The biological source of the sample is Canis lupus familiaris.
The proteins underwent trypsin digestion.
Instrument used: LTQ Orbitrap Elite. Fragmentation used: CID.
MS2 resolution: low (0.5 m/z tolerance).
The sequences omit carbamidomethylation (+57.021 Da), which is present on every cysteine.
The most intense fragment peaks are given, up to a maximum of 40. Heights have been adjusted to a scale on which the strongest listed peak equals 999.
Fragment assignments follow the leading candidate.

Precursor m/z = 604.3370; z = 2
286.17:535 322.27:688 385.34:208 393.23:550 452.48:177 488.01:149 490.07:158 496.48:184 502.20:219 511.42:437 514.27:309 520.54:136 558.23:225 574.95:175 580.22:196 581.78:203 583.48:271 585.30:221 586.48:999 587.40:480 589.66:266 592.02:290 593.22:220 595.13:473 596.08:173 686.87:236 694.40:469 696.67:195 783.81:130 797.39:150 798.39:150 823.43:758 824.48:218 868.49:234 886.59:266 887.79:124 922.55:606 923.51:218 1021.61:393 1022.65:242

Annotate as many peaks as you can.
322.27 -> y2; 393.23 -> y3; 694.40 -> y6; 823.43 -> y7; 922.55 -> y8; 1021.61 -> y9; 511.42 -> y9++; 286.17 -> b3; 385.34 -> b4; 514.27 -> b5; 886.59 -> b9; 797.39 -> b8-H2O; 868.49 -> b9-H2O; 595.13 -> p-H2O++; 824.48 -> y7 isotope; 923.51 -> y8 isotope; 1022.65 -> y9 isotope

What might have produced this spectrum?
SVVVESTLAFR, probability 0.99

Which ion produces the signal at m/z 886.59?
The ion observed at m/z 886.59 is b9. It represents the first 9 residues (SVVVESTLA), charge 1+.

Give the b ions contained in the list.
b3, b4, b5 and b9.